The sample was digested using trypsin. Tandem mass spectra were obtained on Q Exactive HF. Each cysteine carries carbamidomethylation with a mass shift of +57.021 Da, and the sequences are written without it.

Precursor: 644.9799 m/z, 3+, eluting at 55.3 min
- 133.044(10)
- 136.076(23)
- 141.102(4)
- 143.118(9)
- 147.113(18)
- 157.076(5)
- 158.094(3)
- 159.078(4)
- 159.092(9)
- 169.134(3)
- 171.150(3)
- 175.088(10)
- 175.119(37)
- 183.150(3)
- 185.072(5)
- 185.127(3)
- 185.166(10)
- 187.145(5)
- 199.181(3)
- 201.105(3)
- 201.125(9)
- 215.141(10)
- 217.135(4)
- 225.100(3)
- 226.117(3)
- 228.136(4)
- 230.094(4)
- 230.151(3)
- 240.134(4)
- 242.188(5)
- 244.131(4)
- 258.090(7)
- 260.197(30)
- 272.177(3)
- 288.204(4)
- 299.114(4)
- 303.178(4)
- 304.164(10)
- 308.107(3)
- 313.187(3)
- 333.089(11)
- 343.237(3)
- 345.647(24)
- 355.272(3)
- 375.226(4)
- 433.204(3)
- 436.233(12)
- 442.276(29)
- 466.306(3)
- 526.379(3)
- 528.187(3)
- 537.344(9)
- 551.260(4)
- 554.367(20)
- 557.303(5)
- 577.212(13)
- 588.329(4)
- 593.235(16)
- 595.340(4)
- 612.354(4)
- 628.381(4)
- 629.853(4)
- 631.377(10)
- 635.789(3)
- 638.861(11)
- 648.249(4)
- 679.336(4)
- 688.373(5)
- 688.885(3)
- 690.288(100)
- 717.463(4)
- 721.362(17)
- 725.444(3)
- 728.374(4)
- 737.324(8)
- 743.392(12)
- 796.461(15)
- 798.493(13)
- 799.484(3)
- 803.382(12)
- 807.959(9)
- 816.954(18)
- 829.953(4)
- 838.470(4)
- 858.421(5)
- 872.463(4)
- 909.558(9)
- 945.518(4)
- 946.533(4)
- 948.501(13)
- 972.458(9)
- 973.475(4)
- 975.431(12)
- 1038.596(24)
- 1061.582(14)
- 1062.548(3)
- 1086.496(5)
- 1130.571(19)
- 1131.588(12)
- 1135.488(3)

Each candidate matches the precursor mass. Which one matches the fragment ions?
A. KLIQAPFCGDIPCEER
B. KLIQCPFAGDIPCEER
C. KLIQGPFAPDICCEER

A

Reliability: secure, 99%
Fragment matches: 133.04 immonium C(cam), 158.09 y1-NH3, 169.13 b3-H2O 2+, 175.12 y1, 242.19 b2, 304.16 y2, 313.19 internal IQA, 333.09 internal CGD, 345.65 y5 2+, 355.27 b3, 433.20 y3, 466.31 b4-NH3, 537.34 b5-NH3, 554.37 b5, 577.21 internal PFCGD, 593.24 y4, 690.29 y5, 798.49 b7, 803.38 y6, 975.43 y8, 1130.57 b10